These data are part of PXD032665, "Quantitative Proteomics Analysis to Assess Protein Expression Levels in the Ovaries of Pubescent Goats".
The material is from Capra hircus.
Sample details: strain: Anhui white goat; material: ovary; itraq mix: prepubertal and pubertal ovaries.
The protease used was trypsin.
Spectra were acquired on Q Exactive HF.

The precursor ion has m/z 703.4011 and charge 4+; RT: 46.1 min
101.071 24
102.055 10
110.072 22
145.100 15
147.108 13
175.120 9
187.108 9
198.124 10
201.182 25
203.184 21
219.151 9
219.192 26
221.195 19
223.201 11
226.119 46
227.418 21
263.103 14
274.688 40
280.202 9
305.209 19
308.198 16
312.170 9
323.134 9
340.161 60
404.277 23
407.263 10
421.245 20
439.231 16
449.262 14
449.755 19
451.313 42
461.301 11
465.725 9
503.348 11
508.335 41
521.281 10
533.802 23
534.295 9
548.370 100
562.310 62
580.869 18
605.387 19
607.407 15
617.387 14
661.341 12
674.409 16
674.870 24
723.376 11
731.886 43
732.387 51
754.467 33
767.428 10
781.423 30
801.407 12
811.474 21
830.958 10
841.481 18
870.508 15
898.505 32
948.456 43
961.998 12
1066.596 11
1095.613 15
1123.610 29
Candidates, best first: {"[iTRAQ8plex]-VVNH[Carbamidomethyl]SPQPQNVVFDVQIPK[iTRAQ8plex]": "70%", "anything else": "30%"}
Precursor neutral mass: 2809.575 Da
Annotated peaks: 101.071 immonium Q, 110.072 immonium H, 274.688 y2++, 340.161 int PQN, 404.277 b1, 439.231 int PQNV, 449.755 b5++, 451.313 y1, 503.348 b2, 548.370 y2, 562.310 b7++, 617.387 b3, 674.870 b9++, 723.376 b10-NH3++, 731.886 b10++, 732.387 b10++ M+1, 781.423 b11++, 811.474 b4, 830.958 b12++, 870.508 a5, 898.505 b5, 961.998 b14++, 1095.613 a7, 1123.610 b7